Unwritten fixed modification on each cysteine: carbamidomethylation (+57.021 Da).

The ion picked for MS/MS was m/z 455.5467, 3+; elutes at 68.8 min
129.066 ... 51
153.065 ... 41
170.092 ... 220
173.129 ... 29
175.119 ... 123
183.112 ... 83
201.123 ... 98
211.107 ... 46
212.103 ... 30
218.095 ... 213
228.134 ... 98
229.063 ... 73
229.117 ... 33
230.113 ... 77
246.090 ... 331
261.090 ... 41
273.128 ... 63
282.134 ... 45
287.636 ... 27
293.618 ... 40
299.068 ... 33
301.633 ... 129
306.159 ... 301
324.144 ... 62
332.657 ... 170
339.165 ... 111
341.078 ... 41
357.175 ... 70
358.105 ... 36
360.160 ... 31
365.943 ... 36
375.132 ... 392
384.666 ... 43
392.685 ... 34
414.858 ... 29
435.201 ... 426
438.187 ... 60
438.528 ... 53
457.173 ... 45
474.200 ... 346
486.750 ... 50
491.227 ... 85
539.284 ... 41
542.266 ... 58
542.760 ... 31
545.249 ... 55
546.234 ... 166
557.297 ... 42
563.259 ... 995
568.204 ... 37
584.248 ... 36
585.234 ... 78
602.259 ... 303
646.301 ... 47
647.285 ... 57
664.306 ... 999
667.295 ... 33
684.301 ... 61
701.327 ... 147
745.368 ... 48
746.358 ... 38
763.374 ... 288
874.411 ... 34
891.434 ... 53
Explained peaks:
int. VT-CO: 173.129
y1: 175.119
int. VT-H2O: 183.112
int. VT: 201.123
int. EV-H2O: 211.107
int. TQ-H2O: 212.103
a2: 218.095
int. VQ: 228.134
b2-NH3: 229.063
int. EV: 229.117
int. TQ: 230.113
b2: 246.090
int. ME: 261.090
y4-H2O²⁺: 273.128
y4²⁺: 282.134
y2: 306.159
y5-NH3²⁺: 324.144
y5²⁺: 332.657
int. EVQ-H2O: 339.165
int. EVQ: 357.175
b3-NH3: 358.105
int. MEV: 360.160
b3: 375.132
y3: 435.201
b4-NH3: 457.173
b4: 474.200
y8-H2O²⁺: 486.750
y4-H2O: 545.249
y4-NH3: 546.234
y4: 563.259
b5-H2O: 584.248
b5-NH3: 585.234
b5: 602.259
y5-H2O: 646.301
y5-NH3: 647.285
y5: 664.306
b6-NH3: 684.301
b6: 701.327
y6-H2O: 745.368
y6: 763.374
y7-NH3: 874.411
y7: 891.434
Best match: NMEVQVTQEMR
Confidence: firm
Modifications: none
Backbone bonds with an ion: 9 of 10
Source protein: C-Jun-amino-terminal kinase-interacting protein 3 (MAPK8IP3, Q9UPT6)
Residues: 316-326
Neutral mass: 1363.618 Da
Order not shown by the fragments: N1-M2

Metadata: Organism of origin: Homo sapiens. Digestion was done with trypsin. The method of fragmentation was HCD.